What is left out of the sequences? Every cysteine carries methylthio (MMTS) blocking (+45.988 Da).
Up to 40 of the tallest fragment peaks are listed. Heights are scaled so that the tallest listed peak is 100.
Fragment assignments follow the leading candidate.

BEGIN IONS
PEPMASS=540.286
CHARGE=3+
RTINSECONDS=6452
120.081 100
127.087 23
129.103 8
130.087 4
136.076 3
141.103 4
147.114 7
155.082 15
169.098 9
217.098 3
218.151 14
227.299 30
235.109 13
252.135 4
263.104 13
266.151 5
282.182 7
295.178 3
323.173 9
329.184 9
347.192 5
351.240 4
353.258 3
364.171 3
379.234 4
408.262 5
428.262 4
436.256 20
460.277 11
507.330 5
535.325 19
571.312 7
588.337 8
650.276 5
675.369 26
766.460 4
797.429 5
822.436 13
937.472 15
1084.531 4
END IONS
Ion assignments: 120.081 -> immonium F, 127.087 -> a2, 129.103 -> y1-18, 130.087 -> y1-17, 141.103 -> int PA-28, 147.114 -> y1, 155.082 -> b2, 169.098 -> int PA, 217.098 -> int FS-18, 218.151 -> y2, 235.109 -> int FS, 252.135 -> b3, 263.104 -> int FD, 266.151 -> int PPA, 282.182 -> int PAL, 295.178 -> a4, 323.173 -> b4, 329.184 -> y3-18, 347.192 -> y3, 379.234 -> int PPAL, 408.262 -> a5, 436.256 -> b5, 460.277 -> y4, 507.330 -> a6, 535.325 -> b6, 571.312 -> y5-17, 588.337 -> y5, 675.369 -> y6, 797.429 -> b8, 822.436 -> y7, 937.472 -> y8, 1084.531 -> y9
Call: GPPALVFDFSQLEAK
Conf.: 99%
Next best: n/a
PTMs: none
Theoretical neutral mass: 1617.8403 Da
Share of listed intensity explained: 88%
Bonds covered: 13 of 14
Neutral mass: 1617.836 Da

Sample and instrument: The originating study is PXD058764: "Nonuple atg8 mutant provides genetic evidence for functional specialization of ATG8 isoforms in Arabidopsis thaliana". Sampled organism(s): Arabidopsis thaliana. The sample: strain: Col-0; material: seedlings, 7-day-old; extract: streptavidin pull-down of biotinylated proteins, on-bead trypsin digest. The peptides result from digestion with trypsin. MS2 spectra: HCD, acquired on Orbitrap Exploris 480.